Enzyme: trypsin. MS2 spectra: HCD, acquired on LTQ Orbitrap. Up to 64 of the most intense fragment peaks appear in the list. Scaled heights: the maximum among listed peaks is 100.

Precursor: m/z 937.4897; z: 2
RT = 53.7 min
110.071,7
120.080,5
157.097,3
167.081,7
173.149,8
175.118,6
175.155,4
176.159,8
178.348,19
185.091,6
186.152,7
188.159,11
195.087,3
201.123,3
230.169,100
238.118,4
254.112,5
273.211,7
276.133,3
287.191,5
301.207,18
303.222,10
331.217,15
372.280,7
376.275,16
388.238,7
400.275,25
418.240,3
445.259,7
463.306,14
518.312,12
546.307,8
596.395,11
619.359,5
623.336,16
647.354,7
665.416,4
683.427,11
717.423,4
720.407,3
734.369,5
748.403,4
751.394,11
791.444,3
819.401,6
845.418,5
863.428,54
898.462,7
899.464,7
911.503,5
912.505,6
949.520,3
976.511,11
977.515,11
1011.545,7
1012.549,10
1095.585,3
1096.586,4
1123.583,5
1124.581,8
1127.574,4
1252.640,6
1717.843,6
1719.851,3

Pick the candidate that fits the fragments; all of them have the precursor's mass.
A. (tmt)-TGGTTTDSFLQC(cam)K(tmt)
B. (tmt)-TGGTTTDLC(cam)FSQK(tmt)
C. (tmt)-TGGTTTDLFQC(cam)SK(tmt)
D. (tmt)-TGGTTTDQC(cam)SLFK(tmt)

C
The b and y ions that match come to 9 for A, 11 for B, 15 for C and 9 for D.

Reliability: near certain
Marked peaks: F immonium at 120.08, intact tag at 230.17, a1 at 303.22, b1 at 331.22, y1 at 376.28, b2 at 388.24, b3 at 445.26, y2 at 463.31, a4 at 518.31, b4 at 546.31, a5 at 619.36, y3 at 623.34, b5 at 647.35, a6 at 720.41, y4-NH3 at 734.37, b6 at 748.40, y4 at 751.39, b7-H2O at 845.42, b7 at 863.43, y5 at 898.46, y5+i at 899.46, b8 at 976.51, b8+i at 977.52, y6 at 1011.55, a9 at 1095.59, a9+i at 1096.59, b9 at 1123.58